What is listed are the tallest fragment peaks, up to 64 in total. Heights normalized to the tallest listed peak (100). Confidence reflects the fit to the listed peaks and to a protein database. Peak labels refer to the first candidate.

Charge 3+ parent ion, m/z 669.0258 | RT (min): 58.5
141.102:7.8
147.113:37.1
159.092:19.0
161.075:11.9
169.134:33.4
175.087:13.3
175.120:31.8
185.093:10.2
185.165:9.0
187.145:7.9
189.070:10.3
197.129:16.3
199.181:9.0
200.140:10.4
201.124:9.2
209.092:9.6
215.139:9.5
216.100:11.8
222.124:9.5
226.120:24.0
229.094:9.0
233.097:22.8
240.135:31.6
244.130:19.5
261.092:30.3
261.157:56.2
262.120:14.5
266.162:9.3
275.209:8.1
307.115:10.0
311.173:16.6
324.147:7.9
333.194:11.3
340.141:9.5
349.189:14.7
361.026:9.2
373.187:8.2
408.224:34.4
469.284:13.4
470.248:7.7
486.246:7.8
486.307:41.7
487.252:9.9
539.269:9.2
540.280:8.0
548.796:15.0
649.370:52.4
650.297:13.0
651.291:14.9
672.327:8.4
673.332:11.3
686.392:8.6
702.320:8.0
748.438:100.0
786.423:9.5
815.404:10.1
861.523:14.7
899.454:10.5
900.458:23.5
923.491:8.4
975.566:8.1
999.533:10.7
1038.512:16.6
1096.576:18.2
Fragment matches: 175.12 y1 | 486.31 y4 | 649.37 y5 | 748.44 y6 | 861.52 y7 | 975.57 y8 | 266.16 b2 | 702.32 b6 | 815.40 b7 | 469.28 y4-NH3
Shortlist:
  HKYDGTITNNIVYPLTR (99%)
PTMs: none
Chemical formula: C90H141N25O27
Matched intensity: 27%
Backbone bonds with an ion: 9 of 16
Order taken from the database: H1-K2, Y3-T6, T8-N9, P14-T16

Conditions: The study's record names Candidatus Kuenenia stuttgartensis and Candidatus Brocadia sapporoensis. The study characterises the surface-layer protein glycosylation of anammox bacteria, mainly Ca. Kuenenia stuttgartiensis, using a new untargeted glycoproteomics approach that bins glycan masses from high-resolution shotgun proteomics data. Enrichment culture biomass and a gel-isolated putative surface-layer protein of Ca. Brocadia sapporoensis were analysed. The sample: material: enrichment culture biomass. Proteolysis: trypsin. Run on Q Exactive, fragmented with HCD.